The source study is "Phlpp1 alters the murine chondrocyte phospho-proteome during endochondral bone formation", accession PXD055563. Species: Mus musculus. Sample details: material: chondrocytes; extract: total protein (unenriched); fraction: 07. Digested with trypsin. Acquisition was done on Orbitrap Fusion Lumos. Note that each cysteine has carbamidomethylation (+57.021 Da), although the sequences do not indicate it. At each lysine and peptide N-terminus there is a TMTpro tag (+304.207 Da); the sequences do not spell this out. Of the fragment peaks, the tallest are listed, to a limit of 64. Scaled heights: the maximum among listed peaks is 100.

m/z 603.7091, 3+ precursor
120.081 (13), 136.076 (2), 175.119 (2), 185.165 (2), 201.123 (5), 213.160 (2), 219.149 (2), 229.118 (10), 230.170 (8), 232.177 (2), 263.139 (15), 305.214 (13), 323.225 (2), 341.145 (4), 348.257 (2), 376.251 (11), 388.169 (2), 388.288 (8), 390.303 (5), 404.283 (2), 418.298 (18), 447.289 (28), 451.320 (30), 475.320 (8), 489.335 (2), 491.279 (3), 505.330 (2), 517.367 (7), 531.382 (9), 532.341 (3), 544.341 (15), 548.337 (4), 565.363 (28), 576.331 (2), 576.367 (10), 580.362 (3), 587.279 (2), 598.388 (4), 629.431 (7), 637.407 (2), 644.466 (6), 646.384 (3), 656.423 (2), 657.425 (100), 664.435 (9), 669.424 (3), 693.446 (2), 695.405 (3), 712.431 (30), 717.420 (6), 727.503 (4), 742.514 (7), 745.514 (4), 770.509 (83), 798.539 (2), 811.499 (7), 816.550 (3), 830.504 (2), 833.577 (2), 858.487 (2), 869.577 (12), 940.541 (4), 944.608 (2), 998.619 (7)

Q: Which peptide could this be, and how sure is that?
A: AAPLIVEVFNK
How sure: confident, 99%

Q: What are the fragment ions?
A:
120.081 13 imm. F
136.076 2 n/a
175.119 2 n/a
185.165 2 int(IV-CO)
201.123 5 int(VE-CO)
213.160 2 int(IV)
219.149 2 n/a
229.118 10 int(VE)
230.170 8 n/a
232.177 2 n/a
263.139 15 n/a
305.214 13 tag ion
323.225 2 n/a
341.145 4 n/a
348.257 2 a1
376.251 11 b1
388.169 2 n/a
388.288 8 n/a
390.303 5 n/a
404.283 2 n/a
418.298 18 n/a
447.289 28 b2
451.320 30 y1
475.320 8 n/a
489.335 2 n/a
491.279 3 n/a
505.330 2 n/a
517.367 7 n/a
531.382 9 n/a
532.341 3 n/a
544.341 15 b3
548.337 4 y2-NH3
565.363 28 y2
576.331 2 n/a
576.367 10 n/a
580.362 3 n/a
587.279 2 n/a
598.388 4 n/a
629.431 7 a4
637.407 2 n/a
644.466 6 n/a
646.384 3 n/a
656.423 2 n/a
657.425 100 b4
664.435 9 n/a
669.424 3 n/a
693.446 2 n/a
695.405 3 y3-NH3
712.431 30 y3
717.420 6 n/a
727.503 4 n/a
742.514 7 a5
745.514 4 n/a
770.509 83 b5
798.539 2 n/a
811.499 7 y4
816.550 3 n/a
830.504 2 n/a
833.577 2 n/a
858.487 2 n/a
869.577 12 b6
940.541 4 y5
944.608 2 n/a
998.619 7 b7

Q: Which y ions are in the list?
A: y1, y2, y3, y4 and y5.